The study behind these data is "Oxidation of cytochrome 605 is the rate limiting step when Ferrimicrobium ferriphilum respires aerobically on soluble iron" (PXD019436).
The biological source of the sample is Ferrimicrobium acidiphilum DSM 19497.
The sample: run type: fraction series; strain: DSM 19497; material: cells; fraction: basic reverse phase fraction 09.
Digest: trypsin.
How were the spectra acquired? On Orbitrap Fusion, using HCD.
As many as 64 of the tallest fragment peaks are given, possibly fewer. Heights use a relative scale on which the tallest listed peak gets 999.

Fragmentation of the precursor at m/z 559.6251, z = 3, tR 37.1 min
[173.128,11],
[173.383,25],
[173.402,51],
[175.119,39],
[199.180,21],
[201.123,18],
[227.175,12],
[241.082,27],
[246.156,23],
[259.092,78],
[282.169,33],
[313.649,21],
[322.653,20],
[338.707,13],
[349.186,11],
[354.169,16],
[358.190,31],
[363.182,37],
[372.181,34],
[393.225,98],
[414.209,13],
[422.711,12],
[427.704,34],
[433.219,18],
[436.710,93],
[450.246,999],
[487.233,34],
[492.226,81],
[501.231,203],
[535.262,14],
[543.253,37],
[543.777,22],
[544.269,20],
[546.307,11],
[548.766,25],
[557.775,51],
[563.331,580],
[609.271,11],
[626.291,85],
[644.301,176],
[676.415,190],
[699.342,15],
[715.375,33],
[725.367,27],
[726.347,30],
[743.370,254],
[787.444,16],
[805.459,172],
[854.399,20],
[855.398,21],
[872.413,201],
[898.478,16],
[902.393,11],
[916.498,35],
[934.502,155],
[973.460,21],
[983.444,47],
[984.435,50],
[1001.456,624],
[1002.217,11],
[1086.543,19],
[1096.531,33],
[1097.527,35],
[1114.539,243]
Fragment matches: 175.119 -> y1, 246.156 -> y2, 393.225 -> y3, 450.246 -> y4, 563.331 -> y5, 282.169 -> y5²⁺, 676.415 -> y6, 338.707 -> y6²⁺, 805.459 -> y7, 934.502 -> y8, 414.209 -> b3, 543.253 -> b4, 644.301 -> b5, 322.653 -> b5²⁺, 743.370 -> b6, 872.413 -> b7, 436.710 -> b7²⁺, 1001.456 -> b8, 501.231 -> b8²⁺, 1114.539 -> b9, 557.775 -> b9²⁺, 433.219 -> y4-NH3, 546.307 -> y5-NH3, 787.444 -> y7-H2O, 916.498 -> y8-H2O, 626.291 -> b5-H2O, 313.649 -> b5-H2O²⁺, 726.347 -> b6-NH3, 363.182 -> b6-H2O²⁺, 854.399 -> b7-H2O, 427.704 -> b7-H2O²⁺, 983.444 -> b8-H2O, 984.435 -> b8-NH3, 492.226 -> b8-H2O²⁺, 1096.531 -> b9-H2O, 548.766 -> b9-H2O²⁺, 715.375 -> a6, 973.460 -> a8, 1086.543 -> a9, 173.128 -> int TV-CO, 199.180 -> int LL-CO, 201.123 -> int TV, 227.175 -> int LL, 241.082 -> int EE-H2O, 259.092 -> int EE, 855.398 -> b7-H2O iso1, 1097.527 -> b9-H2O iso1
ID: QREETVEELLGFAR - 99%
Matched intensity: 93%
Backbone bonds with an ion: 11 of 13
Protein match: Anthranilate phosphoribosyltransferase (trpD, A0A0D8FU01)
Protein positions: 85-98
Taxon: Ferrimicrobium acidiphilum
Order not shown by the fragments: Q1-E3